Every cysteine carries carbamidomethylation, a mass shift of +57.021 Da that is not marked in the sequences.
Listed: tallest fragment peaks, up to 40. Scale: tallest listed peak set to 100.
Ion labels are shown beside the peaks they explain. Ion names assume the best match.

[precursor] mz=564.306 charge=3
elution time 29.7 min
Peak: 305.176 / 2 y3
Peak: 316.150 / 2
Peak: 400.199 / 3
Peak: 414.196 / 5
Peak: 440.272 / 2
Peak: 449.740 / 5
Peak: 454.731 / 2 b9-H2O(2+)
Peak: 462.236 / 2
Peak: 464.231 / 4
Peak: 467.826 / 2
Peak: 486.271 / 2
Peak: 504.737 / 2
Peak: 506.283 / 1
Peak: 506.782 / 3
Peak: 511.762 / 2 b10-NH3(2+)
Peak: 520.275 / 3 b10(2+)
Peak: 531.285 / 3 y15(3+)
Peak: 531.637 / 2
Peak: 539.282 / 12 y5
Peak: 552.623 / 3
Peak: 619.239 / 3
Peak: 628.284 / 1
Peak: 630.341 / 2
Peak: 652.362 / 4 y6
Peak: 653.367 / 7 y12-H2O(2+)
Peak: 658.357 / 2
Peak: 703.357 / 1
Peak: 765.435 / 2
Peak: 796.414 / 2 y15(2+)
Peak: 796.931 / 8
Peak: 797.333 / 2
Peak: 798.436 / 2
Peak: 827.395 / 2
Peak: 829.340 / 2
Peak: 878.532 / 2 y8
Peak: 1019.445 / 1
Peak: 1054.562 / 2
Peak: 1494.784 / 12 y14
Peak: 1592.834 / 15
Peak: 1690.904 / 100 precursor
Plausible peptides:
1) VPGNDKDSILISFASK [good]
Calculated monoisotopic mass: 1689.8938 Da; Cleavages seen: 6 of 15; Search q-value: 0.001; Order not shown by the fragments: G3-S8, S12-F13, A14-K16

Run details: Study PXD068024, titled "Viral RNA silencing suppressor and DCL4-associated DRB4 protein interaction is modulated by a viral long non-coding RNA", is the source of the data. The sample is from Nicotiana benthamiana. The sample: material: leaf; treatment: TurboID-EYFP-p14 (bait); extract: streptavidin enrichment of biotinylated proteins; dose: 200 µM biotin; time: 40 h post-infiltration plus 6 h biotin; method: timsTOF Pro 2, DDA. Enzyme used for proteolysis: trypsin.